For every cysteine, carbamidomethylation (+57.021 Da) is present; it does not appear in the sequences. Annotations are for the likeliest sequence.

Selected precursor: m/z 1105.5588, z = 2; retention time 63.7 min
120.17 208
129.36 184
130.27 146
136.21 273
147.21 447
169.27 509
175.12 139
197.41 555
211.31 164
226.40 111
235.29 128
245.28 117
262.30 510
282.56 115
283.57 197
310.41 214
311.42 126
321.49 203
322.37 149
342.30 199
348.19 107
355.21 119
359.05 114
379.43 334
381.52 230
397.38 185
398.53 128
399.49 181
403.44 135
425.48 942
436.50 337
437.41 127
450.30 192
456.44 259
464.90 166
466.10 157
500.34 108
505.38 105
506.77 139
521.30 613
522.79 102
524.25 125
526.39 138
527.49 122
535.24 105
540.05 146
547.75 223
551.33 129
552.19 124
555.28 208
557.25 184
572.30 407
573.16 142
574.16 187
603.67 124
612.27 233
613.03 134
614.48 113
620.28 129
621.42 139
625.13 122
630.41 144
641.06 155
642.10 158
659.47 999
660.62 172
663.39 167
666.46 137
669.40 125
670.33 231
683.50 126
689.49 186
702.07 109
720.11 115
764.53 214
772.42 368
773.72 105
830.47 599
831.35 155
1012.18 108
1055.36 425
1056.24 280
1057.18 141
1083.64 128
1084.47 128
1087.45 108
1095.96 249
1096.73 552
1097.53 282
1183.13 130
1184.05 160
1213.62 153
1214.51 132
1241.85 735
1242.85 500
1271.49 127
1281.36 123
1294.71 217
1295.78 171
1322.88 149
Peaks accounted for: 147.21 -> y1, 450.30 -> y4, 521.30 -> y5, 620.28 -> y6, 830.47 -> y8, 1294.71 -> y13, 197.41 -> b2, 555.28 -> b5, 169.27 -> a2, 614.48 -> a6, 120.17 -> imm F, 831.35 -> y8 iso1, 1295.78 -> y13 iso1
Proposed peptide: VPPFNSSGEPGNPVPLVAESSK with an M+1 precursor (prob. 85%)
Modifications: none
Formula: C98H153N25O33
Theoretical neutral mass: 2208.1063 Da
Intensity explained: 19%
Cleavages seen: 8 of 21
Protein: Soluble lamin-associated protein of 75 kDa (Fam169a, Q5XG69)
Residues: 456-477
Organism: Mus musculus
Observed mass: 2209.103 Da (M+1 peak)
Order not fixed by the main ion series: V1-P2, P3-N5, S6-E9, P10-V14, P15-L16, E19-S21

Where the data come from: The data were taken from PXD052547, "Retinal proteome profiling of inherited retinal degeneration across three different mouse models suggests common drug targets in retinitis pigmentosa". The origin of the sample is Mus musculus. Sample details: material: retina; genotype: RhoP23H/WT heterozygous; health: retinitis pigmentosa model (autosomal dominant). Cleaved with trypsin. Peptides were fragmented with HCD and the spectra were recorded on Orbitrap Fusion Lumos. MS2 resolution: low (0.5 m/z tolerance).